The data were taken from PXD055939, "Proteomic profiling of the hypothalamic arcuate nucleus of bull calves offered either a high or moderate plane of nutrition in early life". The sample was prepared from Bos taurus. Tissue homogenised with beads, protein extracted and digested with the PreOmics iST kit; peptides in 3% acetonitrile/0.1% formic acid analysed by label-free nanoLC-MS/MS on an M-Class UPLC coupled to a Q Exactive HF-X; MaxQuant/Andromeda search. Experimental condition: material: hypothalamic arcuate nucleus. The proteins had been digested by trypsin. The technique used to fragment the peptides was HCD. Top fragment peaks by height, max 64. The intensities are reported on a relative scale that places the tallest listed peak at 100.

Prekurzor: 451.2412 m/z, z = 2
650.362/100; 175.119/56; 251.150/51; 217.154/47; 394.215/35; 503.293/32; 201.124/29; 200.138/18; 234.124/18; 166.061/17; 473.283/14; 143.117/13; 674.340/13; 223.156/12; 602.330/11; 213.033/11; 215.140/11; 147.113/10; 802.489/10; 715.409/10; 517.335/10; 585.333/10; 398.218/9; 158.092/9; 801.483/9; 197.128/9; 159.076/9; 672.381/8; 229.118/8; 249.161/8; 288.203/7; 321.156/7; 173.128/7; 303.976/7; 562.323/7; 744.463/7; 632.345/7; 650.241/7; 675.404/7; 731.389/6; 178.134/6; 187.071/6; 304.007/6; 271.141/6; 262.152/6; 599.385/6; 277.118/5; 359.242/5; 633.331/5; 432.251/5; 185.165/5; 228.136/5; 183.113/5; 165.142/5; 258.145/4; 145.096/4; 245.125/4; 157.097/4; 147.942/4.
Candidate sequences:
- GELENALR (0.99)
Modified residues: none
Bond coverage: 6 of 7
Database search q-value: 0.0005
Protein: A-kinase anchoring protein 9 (AKAP9, A0A3Q1MK49)
Position in protein: 622-629
Protein's organism: Bos taurus
Order not shown by the fragments: G1-E2
Fragment matches:
650.362/100 [?]; 175.119/56 [y1]; 251.150/51 [?]; 217.154/47 [?]; 394.215/35 [?]; 503.293/32 [?]; 201.124/29 [?]; 200.138/18 [?]; 234.124/18 [?]; 166.061/17 [?]; 473.283/14 [y4]; 143.117/13 [?]; 674.340/13 [?]; 223.156/12 [?]; 602.330/11 [y5]; 213.033/11 [?]; 215.140/11 [?]; 147.113/10 [?]; 802.489/10 [?]; 715.409/10 [y6]; 517.335/10 [?]; 585.333/10 [?]; 398.218/9 [?]; 158.092/9 [y1-17]; 801.483/9 [?]; 197.128/9 [?]; 159.076/9 [a2]; 672.381/8 [?]; 229.118/8 [?]; 249.161/8 [?]; 288.203/7 [y2]; 321.156/7 [?]; 173.128/7 [?]; 303.976/7 [?]; 562.323/7 [?]; 744.463/7 [?]; 632.345/7 [?]; 650.241/7 [?]; 675.404/7 [?]; 731.389/6 [?]; 178.134/6 [?]; 187.071/6 [b2]; 304.007/6 [?]; 271.141/6 [?]; 262.152/6 [?]; 599.385/6 [?]; 277.118/5 [?]; 359.242/5 [y3]; 633.331/5 [?]; 432.251/5 [?]; 185.165/5 [?]; 228.136/5 [?]; 183.113/5 [?]; 165.142/5 [?]; 258.145/4 [?]; 145.096/4 [?]; 245.125/4 [?]; 157.097/4 [?]; 147.942/4 [?].
Looks chimeric with: VGNLTVVAK, 2+, precursor 450.78. Ions: y1 147.113, b2 157.097, b3 271.141, y5 517.335, y7 744.463, y8 801.483